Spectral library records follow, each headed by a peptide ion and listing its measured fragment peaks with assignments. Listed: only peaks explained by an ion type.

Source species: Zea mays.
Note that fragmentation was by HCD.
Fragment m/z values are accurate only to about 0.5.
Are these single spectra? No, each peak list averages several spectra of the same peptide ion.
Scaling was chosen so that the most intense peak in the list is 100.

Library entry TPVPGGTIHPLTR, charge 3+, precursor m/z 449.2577
171.11; 28% "a2"
175.11; 12% "y1"
181.12; 4% "b2-18"
199.15; 28% "b2"
259.18; 5% "y2-17"
298.24; 15% "b3"
350.38; 12% "y10(3+)"
368.78; 4% "y6(2+)"
389.42; 5% "y3"
469.37; 9% "y4-17"
476.42; 22% "y9(2+)"
486.37; 100% "y4"
487.38; 17% "y4 13C"
524.93; 67% "y10(2+)"
574.59; 5% "y11(2+)"
605.46; 6% "y5-18"
623.49; 50% "y5"
624.42; 11% "y5 13C"
736.60; 18% "y6"
837.68; 5% "y7"
894.66; 11% "y8"
933.61; 4% "y9-18"
951.65; 31% "y9"
952.63; 12% "y9 13C"
1048.73; 5% "y10"
Conf.: 99%

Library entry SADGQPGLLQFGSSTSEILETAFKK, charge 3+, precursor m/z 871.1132
147.18; 8% "y1"
159.11; 27% "b2"
274.20; 18% "b3"
422.37; 9% "y3"
441.30; 11% "b5-18"
594.49; 12% "y5"
723.56; 13% "y6"
836.58; 14% "y7"
837.65; 9% "y7 13C"
943.79; 12% "y17(2+)"
949.58; 11% "y8 or b10-18"
1077.41; 100% "y20(2+)"
1497.89; 16% "y14"
1498.96; 11% "y14 13C"
1644.89; 12% "y15"
1645.90; 12% "y15 13C"
Conf.: 99%